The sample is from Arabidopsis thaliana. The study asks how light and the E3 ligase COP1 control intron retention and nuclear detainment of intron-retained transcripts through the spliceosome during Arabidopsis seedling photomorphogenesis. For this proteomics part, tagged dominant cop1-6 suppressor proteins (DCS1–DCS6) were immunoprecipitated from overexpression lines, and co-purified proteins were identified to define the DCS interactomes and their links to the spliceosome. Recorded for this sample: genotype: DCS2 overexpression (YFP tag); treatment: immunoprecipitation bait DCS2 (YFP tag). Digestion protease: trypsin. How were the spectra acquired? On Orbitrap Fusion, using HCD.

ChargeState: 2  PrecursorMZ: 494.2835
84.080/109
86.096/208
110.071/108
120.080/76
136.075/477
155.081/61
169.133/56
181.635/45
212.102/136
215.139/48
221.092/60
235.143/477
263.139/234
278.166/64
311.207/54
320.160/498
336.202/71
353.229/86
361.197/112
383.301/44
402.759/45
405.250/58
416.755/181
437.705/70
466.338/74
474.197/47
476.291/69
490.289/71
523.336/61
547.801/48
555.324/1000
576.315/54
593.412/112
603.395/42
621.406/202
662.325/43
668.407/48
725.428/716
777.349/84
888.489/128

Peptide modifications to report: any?
Modifications to report: none.

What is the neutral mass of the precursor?
986.552 Da, calculated as (m/z − 1.00728) × 2.

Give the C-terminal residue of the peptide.
Serine, S.

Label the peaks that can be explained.
* 555.324 = y5
* 278.166 = y5^2+
* 668.407 = y6 +L
* 725.428 = y7 +G
* 888.489 = y8 +Y
* 263.139 = b2 +VY
* 320.160 = b3 +G
* 235.143 = a2
* 221.092 = int(YG)
* 353.229 = int(PVR)
* 86.096 = immonium L/I
* 136.075 = immonium Y

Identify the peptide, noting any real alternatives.
VYGLPVRPS - 0.98